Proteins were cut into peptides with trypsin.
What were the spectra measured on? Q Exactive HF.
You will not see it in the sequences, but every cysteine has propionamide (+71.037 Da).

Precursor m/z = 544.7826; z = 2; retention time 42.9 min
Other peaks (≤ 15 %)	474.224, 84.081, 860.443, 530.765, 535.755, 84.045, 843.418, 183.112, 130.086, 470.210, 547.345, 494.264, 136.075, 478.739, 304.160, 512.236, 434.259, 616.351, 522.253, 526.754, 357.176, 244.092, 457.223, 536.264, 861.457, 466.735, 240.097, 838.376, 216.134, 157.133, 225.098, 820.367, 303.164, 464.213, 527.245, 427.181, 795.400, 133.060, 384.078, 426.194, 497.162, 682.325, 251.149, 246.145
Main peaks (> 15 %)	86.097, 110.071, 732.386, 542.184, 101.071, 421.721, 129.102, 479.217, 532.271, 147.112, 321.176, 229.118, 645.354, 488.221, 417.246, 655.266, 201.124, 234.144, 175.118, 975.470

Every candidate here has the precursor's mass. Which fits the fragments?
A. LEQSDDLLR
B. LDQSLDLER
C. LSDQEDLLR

The answer is B, LDQSLDLER. Matched b and y ions: 2 for A, 10 for B and 4 for C.

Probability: 99%
Marked peaks: immonium L/I (86.10) | y6 (732.39) | immonium Q (101.07) | y7-H2O^2 (421.72) | y4 (532.27) | b2 (229.12) | y5 (645.35) | y3 (417.25) | a2 (201.12) | y1 (175.12) | y8 (975.47) | y7 (860.44) | immonium E-H2O (84.05) | y7-NH3 (843.42) | y2 (304.16) | b3 (357.18) | int DQ (244.09) | p-NH3^2 (536.26) | b4-NH3 (427.18) | b4-H2O (426.19)